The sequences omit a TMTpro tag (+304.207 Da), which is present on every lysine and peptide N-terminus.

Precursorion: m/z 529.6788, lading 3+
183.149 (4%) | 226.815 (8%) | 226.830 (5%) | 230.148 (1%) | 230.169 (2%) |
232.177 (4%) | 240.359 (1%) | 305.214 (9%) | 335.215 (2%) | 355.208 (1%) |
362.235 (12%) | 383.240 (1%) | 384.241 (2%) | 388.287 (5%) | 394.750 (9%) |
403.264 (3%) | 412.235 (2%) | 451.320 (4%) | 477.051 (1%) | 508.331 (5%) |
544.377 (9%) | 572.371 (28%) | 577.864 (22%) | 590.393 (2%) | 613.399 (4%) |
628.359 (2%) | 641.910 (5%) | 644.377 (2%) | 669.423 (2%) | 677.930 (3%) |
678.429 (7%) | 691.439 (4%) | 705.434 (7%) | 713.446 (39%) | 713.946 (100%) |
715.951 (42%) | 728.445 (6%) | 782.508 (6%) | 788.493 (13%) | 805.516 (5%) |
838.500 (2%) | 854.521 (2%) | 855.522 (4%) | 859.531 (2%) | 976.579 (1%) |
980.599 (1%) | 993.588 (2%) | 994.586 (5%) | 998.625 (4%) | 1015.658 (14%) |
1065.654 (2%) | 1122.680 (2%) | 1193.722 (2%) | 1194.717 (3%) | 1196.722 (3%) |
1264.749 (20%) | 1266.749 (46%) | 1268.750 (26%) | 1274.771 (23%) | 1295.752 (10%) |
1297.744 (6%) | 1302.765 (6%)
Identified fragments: [(451.32, "y1 +K"), (805.52, "y4 +PTR"), (403.26, "y4^2"), (1015.66, "y6 +PL"), (508.33, "y6^2"), (613.40, "y8^2 +PI"), (362.24, "b1 +G"), (572.37, "b3 +PI"), (669.42, "b4 +P"), (782.51, "b5 +L"), (980.60, "b7 +PT"), (590.39, "y2-NH3"), (691.44, "y3-NH3"), (788.49, "y4-NH3"), (394.75, "y4-NH3^2"), (998.63, "y6-NH3"), (544.38, "a3"), (355.21, "int(PTR)"), (305.21, "cleaved tag")]
Plausible peptides:
* GPIPLPTRK (very high)
Modified residues: only the fixed ones
Chemical formula: C61[13C]14H129N15[15N]4O17
Theoretical neutral mass: 1586.0165 Da
Precursor error: -1.2 ppm
Intensity explained: 24%
Backbone bonds with an ion: 6 of 8
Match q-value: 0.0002

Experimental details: Enzyme: trypsin. The measurements were made on Orbitrap Fusion Lumos.